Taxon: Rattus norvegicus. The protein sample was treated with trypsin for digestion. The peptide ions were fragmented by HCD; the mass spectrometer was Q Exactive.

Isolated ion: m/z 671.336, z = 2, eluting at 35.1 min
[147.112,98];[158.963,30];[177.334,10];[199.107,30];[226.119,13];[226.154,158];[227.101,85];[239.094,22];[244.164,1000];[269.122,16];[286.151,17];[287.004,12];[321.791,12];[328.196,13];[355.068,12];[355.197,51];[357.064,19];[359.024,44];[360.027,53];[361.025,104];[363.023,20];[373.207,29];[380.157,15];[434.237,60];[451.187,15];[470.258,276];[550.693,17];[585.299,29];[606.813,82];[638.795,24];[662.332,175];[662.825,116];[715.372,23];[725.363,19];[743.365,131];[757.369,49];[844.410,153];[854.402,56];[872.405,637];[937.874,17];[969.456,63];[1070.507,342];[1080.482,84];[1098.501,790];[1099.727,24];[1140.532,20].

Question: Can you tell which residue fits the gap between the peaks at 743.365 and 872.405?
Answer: The gap is 129.040, which matches glutamate (E), residue mass 129.043.

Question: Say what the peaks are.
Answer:
| m/z | ion |
|---|---|
| 147.112 | y1 |
| 199.107 | internal EP-28 |
| 226.154 | y2-18 |
| 227.101 | internal EP |
| 244.164 | y2 |
| 269.122 | b2-17 |
| 286.151 | b2 |
| 355.197 | y3-18 |
| 373.207 | y3 |
| 470.258 | y4 |
| 585.299 | b5 |
| 606.813 | y11^2 |
| 662.332 | precursor-18^2 |
| 662.825 | precursor-17^2 |
| 715.372 | a7 |
| 743.365 | b7 |
| 757.369 | y7 |
| 844.410 | a8 |
| 854.402 | b8-18 |
| 872.405 | b8 |
| 969.456 | b9 |
| 1070.507 | a10 |
| 1080.482 | b10-18 |
| 1098.501 | b10 |

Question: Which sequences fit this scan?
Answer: EREAVSAEPEPK 99%

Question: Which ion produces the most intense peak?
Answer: m/z 244.164 is assigned as y2, that is, the last 2 residues (PK), charge 1+.

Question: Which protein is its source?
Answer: ubiquitinyl hydrolase 1 (Otud4, A0ABK0LA32), residues 964 to 975.

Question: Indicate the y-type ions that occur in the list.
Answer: y1, y2, y3, y4, y7 and y11.